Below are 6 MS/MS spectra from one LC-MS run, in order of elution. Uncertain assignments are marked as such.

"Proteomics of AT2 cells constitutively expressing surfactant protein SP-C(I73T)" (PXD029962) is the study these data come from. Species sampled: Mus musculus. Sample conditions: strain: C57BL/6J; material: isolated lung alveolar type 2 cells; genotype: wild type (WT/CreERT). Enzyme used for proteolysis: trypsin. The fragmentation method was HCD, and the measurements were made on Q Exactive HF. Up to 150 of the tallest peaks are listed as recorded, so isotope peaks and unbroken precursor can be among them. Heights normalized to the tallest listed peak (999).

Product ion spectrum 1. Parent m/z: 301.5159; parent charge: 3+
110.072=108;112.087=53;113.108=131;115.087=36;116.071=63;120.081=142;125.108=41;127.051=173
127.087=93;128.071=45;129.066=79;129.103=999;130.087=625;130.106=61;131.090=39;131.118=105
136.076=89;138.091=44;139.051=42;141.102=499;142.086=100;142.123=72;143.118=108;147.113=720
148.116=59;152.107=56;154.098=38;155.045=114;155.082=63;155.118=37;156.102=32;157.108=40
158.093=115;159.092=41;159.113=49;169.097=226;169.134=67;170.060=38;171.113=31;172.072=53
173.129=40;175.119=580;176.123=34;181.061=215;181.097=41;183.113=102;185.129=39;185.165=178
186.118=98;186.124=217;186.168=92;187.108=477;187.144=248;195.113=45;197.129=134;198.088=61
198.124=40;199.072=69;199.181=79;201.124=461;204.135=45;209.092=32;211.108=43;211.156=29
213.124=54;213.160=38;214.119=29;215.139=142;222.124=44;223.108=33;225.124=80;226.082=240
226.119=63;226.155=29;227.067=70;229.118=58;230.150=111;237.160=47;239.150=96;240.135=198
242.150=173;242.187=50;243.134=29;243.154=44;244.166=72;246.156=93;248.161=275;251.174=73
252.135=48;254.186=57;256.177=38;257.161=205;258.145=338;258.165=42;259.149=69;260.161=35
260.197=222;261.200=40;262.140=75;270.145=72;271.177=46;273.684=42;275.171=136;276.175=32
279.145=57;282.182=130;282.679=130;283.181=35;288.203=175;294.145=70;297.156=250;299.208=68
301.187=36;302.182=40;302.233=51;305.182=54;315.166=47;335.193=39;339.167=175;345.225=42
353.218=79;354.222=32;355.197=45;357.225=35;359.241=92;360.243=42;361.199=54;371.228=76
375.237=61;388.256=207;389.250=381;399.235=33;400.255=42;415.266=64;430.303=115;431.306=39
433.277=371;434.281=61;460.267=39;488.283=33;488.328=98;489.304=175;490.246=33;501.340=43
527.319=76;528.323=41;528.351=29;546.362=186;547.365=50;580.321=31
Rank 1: QATTIIAGK
Match probability: 95%
Chemical formula: C39H71N11O13
Monoisotopic mass: 901.5233 Da
Labelled peaks: [(129.103, "y1-H2O+"), (147.113, "y1+"), (130.087, "y1-NH3+"), (187.108, "y2-NH3+"), (258.145, "y3-NH3+"), (186.124, "y2-H2O+"), (388.256, "y4+"), (257.161, "y3-H2O+"), (275.171, "y3+"), (186.118, "y4-NH3++"), (371.228, "y4-NH3+"), (251.174, "y5++"), (259.149, "y3-NH3+ M+1"), (130.106, "y1-H2O+ M+1"), (148.116, "y1+ M+1"), (204.135, "y2+"), (138.091, "y3++"), (501.340, "y5+"), (258.165, "y3-H2O+ M+1"), (131.090, "y1-NH3+ M+1"), (276.175, "y3+ M+1")]

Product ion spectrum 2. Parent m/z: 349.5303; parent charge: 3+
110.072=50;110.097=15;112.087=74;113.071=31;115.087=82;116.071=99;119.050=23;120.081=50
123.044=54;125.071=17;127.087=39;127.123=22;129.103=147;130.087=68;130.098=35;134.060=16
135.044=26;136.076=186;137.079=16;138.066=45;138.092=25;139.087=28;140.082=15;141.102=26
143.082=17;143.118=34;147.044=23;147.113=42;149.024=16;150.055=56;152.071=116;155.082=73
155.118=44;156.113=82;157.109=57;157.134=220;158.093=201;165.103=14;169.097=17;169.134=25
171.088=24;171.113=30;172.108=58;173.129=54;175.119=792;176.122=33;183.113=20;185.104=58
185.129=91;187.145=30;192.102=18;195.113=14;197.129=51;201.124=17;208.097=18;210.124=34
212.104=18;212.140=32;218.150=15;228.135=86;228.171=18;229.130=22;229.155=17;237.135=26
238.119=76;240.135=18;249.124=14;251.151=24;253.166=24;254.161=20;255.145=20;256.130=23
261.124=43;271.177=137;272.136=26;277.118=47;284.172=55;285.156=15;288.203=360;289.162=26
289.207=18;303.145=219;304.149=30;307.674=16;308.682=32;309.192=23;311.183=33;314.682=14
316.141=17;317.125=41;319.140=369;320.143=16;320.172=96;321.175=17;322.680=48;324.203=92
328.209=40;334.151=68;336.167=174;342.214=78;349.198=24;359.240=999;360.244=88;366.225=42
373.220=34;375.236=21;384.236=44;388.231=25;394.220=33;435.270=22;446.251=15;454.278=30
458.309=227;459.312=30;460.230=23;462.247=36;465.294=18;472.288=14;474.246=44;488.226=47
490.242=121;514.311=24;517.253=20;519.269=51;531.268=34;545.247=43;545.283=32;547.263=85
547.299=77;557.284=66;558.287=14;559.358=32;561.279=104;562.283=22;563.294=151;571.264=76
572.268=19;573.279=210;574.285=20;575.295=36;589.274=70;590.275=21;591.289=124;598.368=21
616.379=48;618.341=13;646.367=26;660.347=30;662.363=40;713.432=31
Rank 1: VMAEGTAVLR
Match probability: 75%
Runners-up: VMAEGTVALR [10%]
Labelled peaks for the first candidate: [(175.119, "y1+"), (288.203, "y2+"), (458.309, "y4+"), (158.093, "y1-NH3+"), (271.177, "y2-NH3+"), (112.087, "immonium R-NH3"), (157.109, "y1-H2O+"), (616.379, "y6+"), (373.220, "y7++"), (176.122, "y1+ M+1"), (559.358, "y5+"), (459.312, "y4+ M+1"), (598.368, "y6-H2O+"), (289.207, "y2+ M+1")]

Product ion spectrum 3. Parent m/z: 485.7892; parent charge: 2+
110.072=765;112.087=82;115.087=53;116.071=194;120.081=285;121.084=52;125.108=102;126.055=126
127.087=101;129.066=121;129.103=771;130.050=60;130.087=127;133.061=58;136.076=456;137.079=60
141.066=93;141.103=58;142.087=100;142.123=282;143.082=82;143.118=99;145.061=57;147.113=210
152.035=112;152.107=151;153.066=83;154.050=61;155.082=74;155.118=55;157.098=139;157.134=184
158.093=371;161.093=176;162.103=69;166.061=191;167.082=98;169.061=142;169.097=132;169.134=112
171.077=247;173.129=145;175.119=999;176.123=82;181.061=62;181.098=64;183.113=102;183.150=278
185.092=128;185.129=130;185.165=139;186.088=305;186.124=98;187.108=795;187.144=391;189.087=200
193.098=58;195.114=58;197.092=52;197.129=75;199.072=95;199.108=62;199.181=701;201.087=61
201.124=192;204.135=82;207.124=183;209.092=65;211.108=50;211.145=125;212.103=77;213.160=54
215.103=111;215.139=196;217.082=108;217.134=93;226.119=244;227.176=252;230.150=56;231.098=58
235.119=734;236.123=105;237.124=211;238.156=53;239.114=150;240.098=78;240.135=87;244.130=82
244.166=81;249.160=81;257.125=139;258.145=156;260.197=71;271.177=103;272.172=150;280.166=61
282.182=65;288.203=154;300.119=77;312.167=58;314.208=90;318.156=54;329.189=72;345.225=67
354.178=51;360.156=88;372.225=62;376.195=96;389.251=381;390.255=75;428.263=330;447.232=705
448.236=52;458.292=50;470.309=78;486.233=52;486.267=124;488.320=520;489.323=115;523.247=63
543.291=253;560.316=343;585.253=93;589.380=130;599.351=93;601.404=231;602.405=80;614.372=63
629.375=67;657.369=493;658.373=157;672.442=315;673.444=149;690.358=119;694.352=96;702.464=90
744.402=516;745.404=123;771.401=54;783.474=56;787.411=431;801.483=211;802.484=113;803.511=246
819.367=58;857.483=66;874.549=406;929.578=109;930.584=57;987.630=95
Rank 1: LLSPIASNR
Match probability: 99%
Chemical formula: C42H75N13O13
Monoisotopic mass: 969.5607 Da
Labelled peaks: [(175.119, "y1+"), (447.232, "y4+"), (199.181, "a2+"), (744.402, "y7+"), (657.369, "y6+"), (158.093, "y1-NH3+"), (560.316, "y5+"), (543.291, "y5-NH3+"), (227.176, "b2+"), (658.373, "y6+ M+1"), (745.404, "y7+ M+1"), (376.195, "y3+"), (314.208, "b3+"), (112.087, "immonium R-NH3"), (176.123, "y1+ M+1"), (329.189, "y6++"), (857.483, "y8+"), (282.182, "internal-PIA"), (448.236, "y4+ M+1")]
Likely interfering peptide: LTSEPHTEDKEALVTIR (4+), giving b2+ 215.139, y2+ 288.203, y3+ 389.251, y4+ 488.320, y5+ 601.404, y6+ 672.442, y7+ 801.483, y8+ 929.578

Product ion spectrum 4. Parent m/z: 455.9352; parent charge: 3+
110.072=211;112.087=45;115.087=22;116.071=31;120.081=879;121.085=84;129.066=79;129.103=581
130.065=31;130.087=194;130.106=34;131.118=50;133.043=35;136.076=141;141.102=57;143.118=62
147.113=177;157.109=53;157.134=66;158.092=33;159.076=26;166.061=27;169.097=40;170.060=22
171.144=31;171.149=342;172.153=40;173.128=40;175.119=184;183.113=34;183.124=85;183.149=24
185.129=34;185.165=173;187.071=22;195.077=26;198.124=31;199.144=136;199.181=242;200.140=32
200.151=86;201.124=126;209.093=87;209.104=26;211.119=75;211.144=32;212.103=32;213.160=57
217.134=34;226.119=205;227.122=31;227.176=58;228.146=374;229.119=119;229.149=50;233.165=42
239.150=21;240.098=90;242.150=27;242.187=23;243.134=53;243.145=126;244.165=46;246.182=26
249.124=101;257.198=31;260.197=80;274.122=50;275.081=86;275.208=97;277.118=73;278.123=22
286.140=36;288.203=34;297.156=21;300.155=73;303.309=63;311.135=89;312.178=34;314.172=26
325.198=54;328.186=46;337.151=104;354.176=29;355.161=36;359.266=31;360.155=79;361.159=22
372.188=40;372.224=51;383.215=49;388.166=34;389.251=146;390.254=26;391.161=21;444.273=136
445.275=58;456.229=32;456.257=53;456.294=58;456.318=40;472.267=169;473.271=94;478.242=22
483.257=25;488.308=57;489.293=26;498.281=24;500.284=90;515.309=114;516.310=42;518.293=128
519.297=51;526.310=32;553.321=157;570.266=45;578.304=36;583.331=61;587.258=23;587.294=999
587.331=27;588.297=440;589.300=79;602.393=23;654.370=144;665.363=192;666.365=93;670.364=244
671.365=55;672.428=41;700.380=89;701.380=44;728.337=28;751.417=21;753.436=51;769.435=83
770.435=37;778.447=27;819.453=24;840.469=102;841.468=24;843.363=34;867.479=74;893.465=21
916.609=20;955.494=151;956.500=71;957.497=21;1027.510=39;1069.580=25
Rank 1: VVVLDAVSGHTLR
Match probability: 99%
Chemical formula: C60H104N18O18
Monoisotopic mass: 1364.7776 Da
Labelled peaks: [(171.149, "a2+"), (670.364, "y6+"), (110.072, "immonium H"), (175.119, "y1+"), (955.494, "y9+"), (389.251, "y3+"), (199.144, "b2+"), (769.435, "y7+"), (956.500, "y9+ M+1"), (583.331, "y5+"), (671.365, "y6+ M+1"), (157.109, "y1-H2O+"), (372.224, "y3-NH3+"), (112.087, "immonium R-NH3"), (172.153, "a2+ M+1"), (770.435, "y7+ M+1"), (288.203, "y2+"), (158.092, "y1-NH3+"), (526.310, "y4+"), (587.331, "b12-H2O++"), (390.254, "y3+ M+1"), (751.417, "y7-H2O+"), (957.497, "y9+ M+2")]
Likely interfering peptide: RAPFDLFENKK (3+), giving y1+ 147.113, b2+ 228.146, y2+ 275.208, b3+ 325.198, b4+ 472.267, y4+ 518.293, b5+ 587.294, y5+ 665.363, b6+ 700.380, y6+ 778.447

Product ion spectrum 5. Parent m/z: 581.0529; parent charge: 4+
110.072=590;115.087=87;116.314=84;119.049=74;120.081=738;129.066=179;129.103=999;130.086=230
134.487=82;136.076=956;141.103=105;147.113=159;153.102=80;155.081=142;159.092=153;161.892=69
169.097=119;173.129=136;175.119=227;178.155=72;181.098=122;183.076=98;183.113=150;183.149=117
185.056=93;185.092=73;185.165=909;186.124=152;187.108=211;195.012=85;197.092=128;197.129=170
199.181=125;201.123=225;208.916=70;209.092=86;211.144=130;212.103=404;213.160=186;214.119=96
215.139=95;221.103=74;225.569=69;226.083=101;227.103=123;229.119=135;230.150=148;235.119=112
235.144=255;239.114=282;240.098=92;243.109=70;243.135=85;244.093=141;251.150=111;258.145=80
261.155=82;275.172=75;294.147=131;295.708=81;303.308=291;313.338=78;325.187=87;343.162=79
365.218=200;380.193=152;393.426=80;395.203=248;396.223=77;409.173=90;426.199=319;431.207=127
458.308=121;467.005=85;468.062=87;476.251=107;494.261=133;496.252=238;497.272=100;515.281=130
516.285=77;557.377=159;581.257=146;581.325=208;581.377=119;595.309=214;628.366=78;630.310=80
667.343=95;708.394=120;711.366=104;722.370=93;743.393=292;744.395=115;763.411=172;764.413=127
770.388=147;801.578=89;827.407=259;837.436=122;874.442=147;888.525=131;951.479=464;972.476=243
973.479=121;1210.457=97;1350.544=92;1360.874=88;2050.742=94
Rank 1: SAKLDIDVPNVDVQGPELHM(ox)K
Match probability: 90%
Chemical formula: C100H165N27O34S
Monoisotopic mass: 2320.1733 Da
Labelled peaks: [(129.103, "y1-H2O+"), (110.072, "immonium H"), (743.393, "b7+"), (827.407, "y7+"), (130.086, "y1-NH3+"), (763.411, "y7-CH4SO+"), (147.113, "y1+"), (230.150, "y2-CH4SO+"), (770.388, "y6+"), (294.147, "y2+"), (515.281, "b5+"), (431.207, "y3+"), (764.413, "y7-CH4SO+ M+1"), (744.395, "b7+ M+1"), (497.272, "b5-H2O+"), (258.145, "b5++"), (628.366, "b6+"), (516.285, "b5+ M+1")]

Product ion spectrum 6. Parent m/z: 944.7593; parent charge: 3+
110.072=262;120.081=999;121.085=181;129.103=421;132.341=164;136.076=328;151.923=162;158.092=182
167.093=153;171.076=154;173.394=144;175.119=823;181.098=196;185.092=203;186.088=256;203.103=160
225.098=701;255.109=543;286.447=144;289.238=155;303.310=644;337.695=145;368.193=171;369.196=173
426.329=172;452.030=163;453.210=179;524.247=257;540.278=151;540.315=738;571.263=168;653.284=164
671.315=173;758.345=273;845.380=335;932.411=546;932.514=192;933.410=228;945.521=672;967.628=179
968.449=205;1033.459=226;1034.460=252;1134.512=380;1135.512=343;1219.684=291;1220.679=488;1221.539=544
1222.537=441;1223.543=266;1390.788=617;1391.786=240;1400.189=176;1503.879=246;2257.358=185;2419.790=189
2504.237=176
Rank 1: SHTVTTTTSSFAENFSTTSSSFAYDR
Match probability: 90%
Chemical formula: C121H178N32O47
Monoisotopic mass: 2831.2522 Da
Labelled peaks: [(120.081, "immonium F"), (175.119, "y1+"), (225.098, "b2+"), (932.411, "y8+"), (1221.539, "y11+"), (1222.537, "y11+ M+1"), (1134.512, "y10+"), (1135.512, "y10+ M+1"), (845.380, "y7+"), (136.076, "immonium Y"), (758.345, "y6+"), (1223.543, "y11+ M+2"), (110.072, "immonium H"), (524.247, "y4+"), (1034.460, "y9+ M+1"), (933.410, "y8+ M+1"), (1033.459, "y9+"), (185.092, "internal-TT-H2O"), (158.092, "y1-NH3+"), (121.085, "immonium F M+1"), (453.210, "y3+"), (671.315, "y5+"), (203.103, "internal-TT")]